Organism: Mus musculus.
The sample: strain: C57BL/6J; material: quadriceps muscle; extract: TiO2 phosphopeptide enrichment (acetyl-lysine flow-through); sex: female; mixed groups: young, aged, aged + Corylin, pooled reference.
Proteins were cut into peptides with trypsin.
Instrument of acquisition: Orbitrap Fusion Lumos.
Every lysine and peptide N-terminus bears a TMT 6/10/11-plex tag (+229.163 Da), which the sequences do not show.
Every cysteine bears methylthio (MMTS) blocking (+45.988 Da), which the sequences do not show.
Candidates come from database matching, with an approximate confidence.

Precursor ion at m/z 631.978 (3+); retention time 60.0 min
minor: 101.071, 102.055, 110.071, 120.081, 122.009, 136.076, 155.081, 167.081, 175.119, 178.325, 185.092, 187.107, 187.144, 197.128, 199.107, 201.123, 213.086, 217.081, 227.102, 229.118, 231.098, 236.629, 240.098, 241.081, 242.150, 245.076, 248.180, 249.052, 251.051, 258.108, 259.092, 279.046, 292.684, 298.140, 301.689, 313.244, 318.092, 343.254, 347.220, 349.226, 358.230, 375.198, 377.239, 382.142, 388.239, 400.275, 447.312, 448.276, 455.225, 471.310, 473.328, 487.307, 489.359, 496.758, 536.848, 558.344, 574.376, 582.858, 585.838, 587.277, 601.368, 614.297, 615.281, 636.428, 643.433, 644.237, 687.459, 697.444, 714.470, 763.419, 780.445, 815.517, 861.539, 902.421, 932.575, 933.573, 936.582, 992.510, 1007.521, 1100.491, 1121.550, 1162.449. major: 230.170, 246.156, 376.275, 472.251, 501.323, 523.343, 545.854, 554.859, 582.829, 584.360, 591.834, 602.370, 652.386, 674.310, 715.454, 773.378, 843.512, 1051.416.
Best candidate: GTLTLQCEVSDPEAR (0.99)
Modified residues: only the fixed ones; Explained intensity: 52%; Backbone bonds with an ion: 13 of 14; Source protein: Obscurin (Obscn, A2AAJ9); Position in protein: 3094-3108; Organism: Mus musculus; Order not shown by the fragments: G1-T2
Assigned peaks: 472.251: y4, 602.370: b4, 584.360: b4-H2O, 230.170: tag ion, 715.454: b5, 674.310: y6, 843.512: b6, 1051.416: y9, 501.323: b3, 773.378: y7, 246.156: y2, 175.119: y1, 1121.550: b8, 102.055: imm. E, 902.421: y8, 388.239: b2, 101.071: imm. Q, 279.046: internal CE, 242.150: internal LQ, 687.459: a5, 587.277: y5, 455.225: y4-NH3, 697.444: b5-H2O, 473.328: a3, 992.510: b7, 227.102: internal PE, 574.376: a4, 201.123: internal EV-CO, 251.051: internal CE-CO, 815.517: a6, 199.107: internal PE-CO, 298.140: internal PEA, 213.086: internal DP, 185.092: internal DP-CO, 236.629: y4++, 1162.449: y10-NH3, 187.107: internal VS, 229.118: internal EV, 375.198: y3